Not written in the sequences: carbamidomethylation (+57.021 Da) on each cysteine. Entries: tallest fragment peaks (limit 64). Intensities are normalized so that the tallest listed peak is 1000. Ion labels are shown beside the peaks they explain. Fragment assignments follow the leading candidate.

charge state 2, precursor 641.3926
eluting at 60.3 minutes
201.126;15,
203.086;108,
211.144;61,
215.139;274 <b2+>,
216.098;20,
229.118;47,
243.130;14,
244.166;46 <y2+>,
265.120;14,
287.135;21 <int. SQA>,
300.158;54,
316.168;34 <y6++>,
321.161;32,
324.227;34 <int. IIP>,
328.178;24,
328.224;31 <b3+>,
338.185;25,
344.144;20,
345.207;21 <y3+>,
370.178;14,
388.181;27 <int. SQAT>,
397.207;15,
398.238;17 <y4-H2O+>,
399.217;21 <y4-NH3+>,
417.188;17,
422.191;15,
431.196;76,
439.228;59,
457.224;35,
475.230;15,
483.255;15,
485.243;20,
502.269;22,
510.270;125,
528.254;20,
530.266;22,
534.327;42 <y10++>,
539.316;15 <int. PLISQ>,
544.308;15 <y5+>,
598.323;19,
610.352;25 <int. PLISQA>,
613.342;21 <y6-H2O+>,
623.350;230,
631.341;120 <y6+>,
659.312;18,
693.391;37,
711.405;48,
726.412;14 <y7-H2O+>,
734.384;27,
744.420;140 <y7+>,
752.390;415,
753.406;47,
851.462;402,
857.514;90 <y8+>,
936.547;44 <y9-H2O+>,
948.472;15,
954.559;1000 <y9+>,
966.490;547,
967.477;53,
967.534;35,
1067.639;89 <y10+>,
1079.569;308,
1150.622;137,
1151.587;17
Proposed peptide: TIIPLISQATPK, 99%
PTMs: none
Calculated monoisotopic mass: 1280.7704 Da
Bond coverage: 8 of 11

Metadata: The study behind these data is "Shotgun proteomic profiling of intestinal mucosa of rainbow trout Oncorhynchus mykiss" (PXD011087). Source species: Oncorhynchus mykiss. Conditions of this sample: material: posterior intestinal mucosa; treatment: Yersinia ruckeri biotype 1 (CSF007-82) bath exposure; time: 3 days post exposure; extract: FASP tryptic digest. Protease used: trypsin. Mass spectrometer used: TripleTOF 5600.